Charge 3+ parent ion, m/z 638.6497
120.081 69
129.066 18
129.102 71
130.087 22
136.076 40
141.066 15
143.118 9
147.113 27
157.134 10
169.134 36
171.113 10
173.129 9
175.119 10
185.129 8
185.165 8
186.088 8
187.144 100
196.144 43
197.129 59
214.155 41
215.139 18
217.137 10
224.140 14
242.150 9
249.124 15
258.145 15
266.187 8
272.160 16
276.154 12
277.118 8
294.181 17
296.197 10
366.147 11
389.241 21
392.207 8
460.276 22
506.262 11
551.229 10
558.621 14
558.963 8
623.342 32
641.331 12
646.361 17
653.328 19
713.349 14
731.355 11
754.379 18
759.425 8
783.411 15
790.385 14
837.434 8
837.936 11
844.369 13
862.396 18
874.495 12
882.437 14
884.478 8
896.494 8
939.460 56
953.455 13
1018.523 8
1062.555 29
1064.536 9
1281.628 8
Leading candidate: VKTEDGTMLGGAMYALEK (prob. 99%)
Theoretical neutral mass: 1912.9274 Da
Explained intensity: 33%
Bonds covered: 10 of 17
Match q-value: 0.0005
Neutral mass: 1912.927 Da
What each peak is:
129.102 y1-H2O
130.087 y1-NH3
136.076 imm(Y)
147.113 y1
186.088 internal GGA
258.145 y2-H2O
276.154 y2
366.147 internal AMY
389.241 y3
460.276 y4
623.342 y5
713.349 b7-H2O
731.355 b7
754.379 y6
862.396 b8
882.437 y8
939.460 y9

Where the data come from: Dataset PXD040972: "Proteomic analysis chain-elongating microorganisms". Sample details: organism: Clostridium kluyveri-dominated enrichment culture; material: cell pellet; medium: mineral medium. The digesting enzyme was trypsin. Instrument used: Q Exactive. Fragmentation used: HCD.